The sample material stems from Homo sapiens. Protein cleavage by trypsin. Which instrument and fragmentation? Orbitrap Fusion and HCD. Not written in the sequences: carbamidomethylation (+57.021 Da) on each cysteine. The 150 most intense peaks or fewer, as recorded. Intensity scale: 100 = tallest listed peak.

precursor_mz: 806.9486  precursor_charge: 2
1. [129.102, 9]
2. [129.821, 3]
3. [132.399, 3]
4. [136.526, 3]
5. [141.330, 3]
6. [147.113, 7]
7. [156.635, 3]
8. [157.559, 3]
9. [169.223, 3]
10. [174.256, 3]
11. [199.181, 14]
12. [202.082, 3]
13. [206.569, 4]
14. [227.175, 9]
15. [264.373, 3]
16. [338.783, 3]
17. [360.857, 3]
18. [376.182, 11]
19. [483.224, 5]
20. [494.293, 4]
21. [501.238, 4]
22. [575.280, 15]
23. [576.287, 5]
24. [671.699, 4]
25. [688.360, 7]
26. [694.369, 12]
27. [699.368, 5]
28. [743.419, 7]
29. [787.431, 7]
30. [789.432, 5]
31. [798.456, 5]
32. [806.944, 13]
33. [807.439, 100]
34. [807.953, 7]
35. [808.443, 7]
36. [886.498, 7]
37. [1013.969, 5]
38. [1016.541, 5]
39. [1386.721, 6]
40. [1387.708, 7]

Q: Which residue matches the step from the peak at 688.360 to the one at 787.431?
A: Observed 99.071, residue mass 99.068, matched to valine (V).

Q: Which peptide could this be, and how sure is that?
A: IIAGDKEVVIAQNDK
Match probability: 99%
Alternatives: none close

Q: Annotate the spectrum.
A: [(147.113, "y1"), (376.182, "y3"), (575.280, "y5"), (688.360, "y6"), (787.431, "y7"), (886.498, "y8"), (1386.721, "y13"), (227.175, "b2"), (129.102, "y1-H2O"), (199.181, "a2"), (806.944, "precursor^2+"), (576.287, "y5 iso1")]

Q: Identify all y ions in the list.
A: y1, y3, y5, y6, y7, y8 and y13.

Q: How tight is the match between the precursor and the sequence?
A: Against the calculated m/z of 806.9489, the error is -0.3 ppm.

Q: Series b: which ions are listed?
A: b2.

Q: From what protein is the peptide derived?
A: Protein transport protein Sec31A (SEC31A, O94979), residues 106 to 120.